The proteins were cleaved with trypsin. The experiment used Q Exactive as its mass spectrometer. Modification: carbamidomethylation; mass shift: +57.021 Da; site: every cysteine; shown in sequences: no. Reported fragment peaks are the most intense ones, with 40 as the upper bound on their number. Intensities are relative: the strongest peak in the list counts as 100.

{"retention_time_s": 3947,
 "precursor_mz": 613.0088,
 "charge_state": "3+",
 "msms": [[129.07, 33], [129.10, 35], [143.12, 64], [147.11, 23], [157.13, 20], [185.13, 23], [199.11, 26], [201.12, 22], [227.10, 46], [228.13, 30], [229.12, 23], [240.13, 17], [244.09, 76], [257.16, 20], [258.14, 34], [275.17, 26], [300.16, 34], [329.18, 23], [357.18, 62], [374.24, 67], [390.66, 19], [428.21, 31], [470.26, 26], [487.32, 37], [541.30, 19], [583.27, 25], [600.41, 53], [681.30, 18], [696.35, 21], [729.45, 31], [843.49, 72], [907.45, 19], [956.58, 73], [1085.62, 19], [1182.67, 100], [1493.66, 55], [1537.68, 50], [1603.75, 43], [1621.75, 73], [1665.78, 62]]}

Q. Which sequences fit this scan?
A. GADLALNPELNELIVQK (99%)

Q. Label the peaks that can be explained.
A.
y1 +K	147.11
y2 +Q	275.17
y3 +V	374.24
y4 +I	487.32
y5 +L	600.41
y6 +E	729.45
y7 +N	843.49
y8 +L	956.58
y9 +E	1085.62
y10 +P	1182.67
b2 +GA	129.07
b3 +D	244.09
b4 +L	357.18
b5 +A	428.21
b6 +L	541.30
y1-H2O	129.10
y2-H2O	257.16
y2-NH3	258.14
a4	329.18
int LA-CO	157.13
int LA	185.13
int PE-CO	199.11
int DL-CO	201.12
int PE	227.10
int LN	228.13
int DL	229.12
int ADL	300.16
int LNEL	470.26
int PELNE	583.27
int PELNEL	696.35